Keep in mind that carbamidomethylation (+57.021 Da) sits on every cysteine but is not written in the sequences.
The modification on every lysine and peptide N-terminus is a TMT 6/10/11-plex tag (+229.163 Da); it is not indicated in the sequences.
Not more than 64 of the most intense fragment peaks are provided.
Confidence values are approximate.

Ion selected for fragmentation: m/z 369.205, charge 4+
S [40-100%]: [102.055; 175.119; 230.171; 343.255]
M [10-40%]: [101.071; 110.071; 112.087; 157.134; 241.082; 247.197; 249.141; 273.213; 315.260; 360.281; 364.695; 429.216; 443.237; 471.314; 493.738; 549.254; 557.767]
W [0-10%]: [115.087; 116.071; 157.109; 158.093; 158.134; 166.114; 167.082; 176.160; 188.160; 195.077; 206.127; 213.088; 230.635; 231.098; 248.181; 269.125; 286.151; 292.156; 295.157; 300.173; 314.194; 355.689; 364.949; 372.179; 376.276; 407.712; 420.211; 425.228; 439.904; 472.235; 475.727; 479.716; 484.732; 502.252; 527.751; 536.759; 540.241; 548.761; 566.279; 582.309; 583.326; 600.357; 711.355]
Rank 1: LQEEERERR
Estimated probability: 0.99
PTMs: only the fixed ones; Calculated monoisotopic mass: 1472.7898 Da; Share of listed intensity explained: 62%; Bonds covered: 8 of 8; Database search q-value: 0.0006; Protein: Small ribosomal subunit protein eS17 (Rps17, P63276); Stretches of unproven order: none
Assigned peaks:
| m/z | ion |
|---|---|
| 175.119 | y1 |
| 166.114 | y2++ |
| 230.635 | y3++ |
| 206.127 | y4+++ |
| 249.141 | y5+++ |
| 292.156 | y6+++ |
| 502.252 | y7++ |
| 566.279 | y8++ |
| 343.255 | b1 |
| 471.314 | b2 |
| 600.357 | b3 |
| 157.109 | y1-H2O |
| 158.093 | y1-NH3 |
| 314.194 | y2-NH3 |
| 443.237 | y3-NH3 |
| 300.173 | y4-NH3++ |
| 364.695 | y5-NH3++ |
| 429.216 | y6-NH3++ |
| 493.738 | y7-NH3++ |
| 557.767 | y8-NH3++ |
| 583.326 | b3-NH3 |
| 315.260 | a1 |
| 364.949 | parent-NH3++++ |
| 101.071 | imm Q |
| 102.055 | imm E |
| 112.087 | imm R-NH3 |
| 230.171 | cleaved tag |

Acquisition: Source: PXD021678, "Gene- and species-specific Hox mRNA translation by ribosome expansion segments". Source species: Mus musculus. 4xS1m aptamer RNA affinity pulldown from cryomilled lysates, RNase A elution, reduction/alkylation, trypsin digestion, C18 desalting, TMT 6plex labelling; nano-UPLC C18 180 min gradient, Orbitrap Elite data-dependent top-15 HCD. The sample: strain: C3H/10T1/2; material: cell lysate; extract: 4xS1m aptamer RNA pulldown, RNase A eluate. The digestion used trypsin. The spectra come from LTQ Orbitrap Elite, and fragmentation was by HCD.